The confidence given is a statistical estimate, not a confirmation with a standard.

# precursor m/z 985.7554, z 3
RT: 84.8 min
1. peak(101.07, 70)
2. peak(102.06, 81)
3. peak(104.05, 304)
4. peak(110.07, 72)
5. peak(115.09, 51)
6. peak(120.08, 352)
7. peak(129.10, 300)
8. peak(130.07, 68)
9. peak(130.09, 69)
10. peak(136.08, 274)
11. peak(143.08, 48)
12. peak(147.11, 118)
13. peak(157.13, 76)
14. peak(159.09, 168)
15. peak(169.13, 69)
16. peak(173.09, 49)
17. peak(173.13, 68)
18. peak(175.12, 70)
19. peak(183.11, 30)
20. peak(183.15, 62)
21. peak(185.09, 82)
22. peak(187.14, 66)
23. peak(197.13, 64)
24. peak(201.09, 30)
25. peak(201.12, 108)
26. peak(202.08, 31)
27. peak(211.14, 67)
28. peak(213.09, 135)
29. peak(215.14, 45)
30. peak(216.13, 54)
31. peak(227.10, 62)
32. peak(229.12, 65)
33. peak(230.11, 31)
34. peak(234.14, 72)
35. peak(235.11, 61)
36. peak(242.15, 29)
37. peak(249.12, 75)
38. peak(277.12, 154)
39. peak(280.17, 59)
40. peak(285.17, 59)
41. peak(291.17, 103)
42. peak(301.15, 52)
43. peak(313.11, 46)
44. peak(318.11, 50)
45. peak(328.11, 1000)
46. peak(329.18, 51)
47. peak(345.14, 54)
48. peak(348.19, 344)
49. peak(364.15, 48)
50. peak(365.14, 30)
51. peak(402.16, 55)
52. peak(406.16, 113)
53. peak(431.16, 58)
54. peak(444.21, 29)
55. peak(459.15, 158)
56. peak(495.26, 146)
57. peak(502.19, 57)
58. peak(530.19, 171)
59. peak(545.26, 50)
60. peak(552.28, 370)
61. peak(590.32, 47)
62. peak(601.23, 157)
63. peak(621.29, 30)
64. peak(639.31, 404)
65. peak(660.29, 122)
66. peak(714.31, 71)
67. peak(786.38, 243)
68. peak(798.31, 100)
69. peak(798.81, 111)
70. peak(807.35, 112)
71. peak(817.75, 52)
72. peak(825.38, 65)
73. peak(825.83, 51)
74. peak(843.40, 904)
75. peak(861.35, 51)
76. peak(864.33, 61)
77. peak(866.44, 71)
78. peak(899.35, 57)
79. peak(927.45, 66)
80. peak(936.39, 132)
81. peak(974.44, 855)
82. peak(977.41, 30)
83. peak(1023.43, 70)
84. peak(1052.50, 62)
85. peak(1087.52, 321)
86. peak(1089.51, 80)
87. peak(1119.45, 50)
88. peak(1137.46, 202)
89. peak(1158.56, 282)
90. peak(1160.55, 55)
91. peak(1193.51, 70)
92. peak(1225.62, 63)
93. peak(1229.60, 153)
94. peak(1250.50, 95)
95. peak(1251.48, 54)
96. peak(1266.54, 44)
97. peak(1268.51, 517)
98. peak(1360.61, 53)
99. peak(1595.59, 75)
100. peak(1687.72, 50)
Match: KAEDTDFESGGMPDDMAAIMGFSGFGGSK
Chance of being right: 0.99
Other possibilities: none close
Theoretical neutral mass: 2954.2409 Da
Precursor error: +1.2 ppm
Intensity explained: 75%
Backbone bonds with an ion: 23 of 28
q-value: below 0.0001
Protein match: LD44732p (Dmel\CG11586, Q9VZF0)
Location: 163-191
Interpreted peaks: y1+ 147.11, y2+ 234.14, y3+ 291.17, y4+ 348.19, y5+ 495.26, y6+ 552.28, y7+ 639.31, y8+ 786.38, y9+ 843.40, y10+ 974.44, y11+ 1087.52, y12+ 1158.56, y13+ 1229.60, b3+ 329.18, b4+ 444.21, b5+ 545.26, b6+ 660.29, b7+ 807.35, b8+ 936.39, b9+ 1023.43, b11+ 1137.46, b12+ 1268.51, b15++ 798.31, b17++ 899.35, y1-H2O+ 129.10, y1-NH3+ 130.09, y2-H2O+ 216.13, y7-H2O+ 621.29, b2-NH3+ 183.11, b11-H2O+ 1119.45, b12-H2O+ 1250.50, b12-NH3+ 1251.48, AA-CO internal 115.09, AA internal 143.08, AE-CO internal 173.09, PD-CO internal 185.09, AE internal 201.09, SGG internal 202.08, PD internal 213.09, FS internal 235.11, FE-CO internal 249.12, FE internal 277.12, DMA internal 318.11, PDD internal 328.11, TDF internal 364.15, MPDD internal 459.15, PDDMA internal 530.19, PDDMAA internal 601.23, E immonium 102.06, M immonium 104.05, F immonium 120.08, b15++ 13C 798.81

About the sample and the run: Organism(s): Drosophila melanogaster. Proteolysis: trypsin. Instrument: Q Exactive; fragmentation: HCD.